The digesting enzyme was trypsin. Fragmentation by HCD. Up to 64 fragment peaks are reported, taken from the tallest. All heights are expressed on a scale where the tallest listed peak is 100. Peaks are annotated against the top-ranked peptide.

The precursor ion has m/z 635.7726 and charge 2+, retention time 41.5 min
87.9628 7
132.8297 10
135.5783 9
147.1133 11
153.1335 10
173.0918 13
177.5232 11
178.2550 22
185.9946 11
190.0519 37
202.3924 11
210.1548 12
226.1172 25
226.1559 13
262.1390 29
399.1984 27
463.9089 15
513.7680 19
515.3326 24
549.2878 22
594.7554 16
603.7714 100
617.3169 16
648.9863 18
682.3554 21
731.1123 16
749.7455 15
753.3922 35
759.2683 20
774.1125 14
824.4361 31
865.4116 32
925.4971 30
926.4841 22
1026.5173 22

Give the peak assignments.
m/z 147.1133: y1
m/z 190.0519: b1
m/z 262.1390: y2
m/z 399.1984: y3
m/z 603.7714: parent-CH4SO^2
m/z 759.2683: b6
m/z 865.4116: y7

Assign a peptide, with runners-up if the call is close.
[Acetyl]-M[Oxidation]DTSHEIHDK (99%)